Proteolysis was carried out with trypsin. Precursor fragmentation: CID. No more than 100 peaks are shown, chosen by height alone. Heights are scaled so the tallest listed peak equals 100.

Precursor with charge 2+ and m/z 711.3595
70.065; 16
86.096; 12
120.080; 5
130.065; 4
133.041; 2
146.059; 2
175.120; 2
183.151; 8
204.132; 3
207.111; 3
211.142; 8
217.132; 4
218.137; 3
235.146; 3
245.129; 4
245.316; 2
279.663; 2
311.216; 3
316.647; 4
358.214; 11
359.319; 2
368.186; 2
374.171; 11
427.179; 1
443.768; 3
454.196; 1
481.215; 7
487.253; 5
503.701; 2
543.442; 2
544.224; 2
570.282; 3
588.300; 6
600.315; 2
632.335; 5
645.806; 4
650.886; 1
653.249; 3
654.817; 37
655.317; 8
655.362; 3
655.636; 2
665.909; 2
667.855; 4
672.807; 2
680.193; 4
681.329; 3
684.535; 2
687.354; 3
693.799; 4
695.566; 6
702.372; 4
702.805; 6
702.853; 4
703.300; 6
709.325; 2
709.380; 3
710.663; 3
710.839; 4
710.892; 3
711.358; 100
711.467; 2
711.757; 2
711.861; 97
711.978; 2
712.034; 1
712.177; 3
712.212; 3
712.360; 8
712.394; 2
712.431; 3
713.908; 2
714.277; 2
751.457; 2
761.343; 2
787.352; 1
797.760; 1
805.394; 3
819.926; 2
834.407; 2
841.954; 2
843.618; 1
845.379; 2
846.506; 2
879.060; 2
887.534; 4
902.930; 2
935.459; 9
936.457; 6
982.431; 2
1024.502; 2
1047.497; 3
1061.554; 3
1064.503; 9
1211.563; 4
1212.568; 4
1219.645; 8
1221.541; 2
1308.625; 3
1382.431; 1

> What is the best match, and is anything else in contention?
IPFETFSYVYR, near certain

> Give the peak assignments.
  70.07 P immonium
  86.10 L/I immonium
  120.08 F immonium
  175.12 y1
  183.15 a2
  211.14 b2
  217.13 int(PF-CO)
  245.13 int(PF)
  358.21 b3
  374.17 int(PFE)
  487.25 b4
  570.28 b5-H2O
  588.30 b5
  600.32 y4
  645.81 y10-H2O^2
  654.82 y10^2
  655.32 y10^2 13C
  687.35 y5
  702.85 precursor-NH3^2
  711.36 precursor^2
  711.86 precursor^2 13C
  834.41 y6
  935.46 y7
  936.46 y7 13C
  1047.50 y8-NH3
  1064.50 y8
  1211.56 y9
  1212.57 y9 13C
  1308.63 y10

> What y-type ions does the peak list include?
y1, y4, y5, y6, y7, y8, y9 and y10.

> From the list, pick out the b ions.
b2, b3, b4 and b5.

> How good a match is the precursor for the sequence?
The deviation from the calculated m/z of 711.3586 is +1.2 ppm.